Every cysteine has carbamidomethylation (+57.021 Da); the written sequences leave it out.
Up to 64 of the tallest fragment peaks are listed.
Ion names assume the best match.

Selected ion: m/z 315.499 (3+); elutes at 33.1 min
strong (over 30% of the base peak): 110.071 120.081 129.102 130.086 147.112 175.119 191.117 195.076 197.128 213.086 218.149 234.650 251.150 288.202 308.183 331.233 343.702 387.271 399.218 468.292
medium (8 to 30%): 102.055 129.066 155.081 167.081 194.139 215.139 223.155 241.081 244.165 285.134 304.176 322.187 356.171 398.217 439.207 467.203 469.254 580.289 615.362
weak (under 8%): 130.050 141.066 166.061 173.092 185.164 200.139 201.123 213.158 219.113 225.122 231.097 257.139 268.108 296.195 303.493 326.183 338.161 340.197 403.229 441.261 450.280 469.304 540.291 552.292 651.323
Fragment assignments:
- imm(F), 120.081
- imm(H), 110.071
- y(1)-H2O+, 129.102
- y(1)+, 147.112
- y(5)++, 308.183
- y(4)+, 468.292
- y(4)++, 234.650
- int. AF-CO, 191.117
- y(1)-NH3+, 130.086
- int. HL, 251.150
- y(3)+, 331.233
- y(7)-H2O++, 399.218
- y(2)+, 218.149
- y(6)++, 343.702
- a(1)+, 102.055
- int. FH, 285.134
- int. AFH, 356.171
- b(2)-H2O+, 241.081
- int. HL-CO, 223.155
- int. HLA, 322.187
- int. FHL, 398.217
- y(5)+, 615.362
- int. AFHL, 469.254
- int. FH-CO, 257.139
- a(2)+, 231.097
- y(2)-H2O+, 200.139
- int. AF, 219.113
- y(4)-H2O+, 450.280
- y(2)-NH3+, 201.123
Proposed peptide: EEAFHLAK
Conf.: 0.99
PTMs: none
Chemical formula: C43H65N11O13
Intensity explained: 64%
Bonds covered: 6 of 7
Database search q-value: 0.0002
Residues the ladder does not order: none

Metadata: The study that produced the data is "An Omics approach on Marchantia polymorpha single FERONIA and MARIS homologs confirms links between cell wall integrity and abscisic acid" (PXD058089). The origin of the sample is Marchantia polymorpha. Conditions of this sample: run type: fraction series; material: thallus with rhizoids; pooled conditions: Tak-1, Tak-2, Mpfer-1, Mpmri-1; extract: strong cation exchange fractionation; fraction: SCX fraction 8. Peptides were generated by digestion with trypsin. For these measurements the instrument was Q Exactive Plus and fragmentation was done by HCD.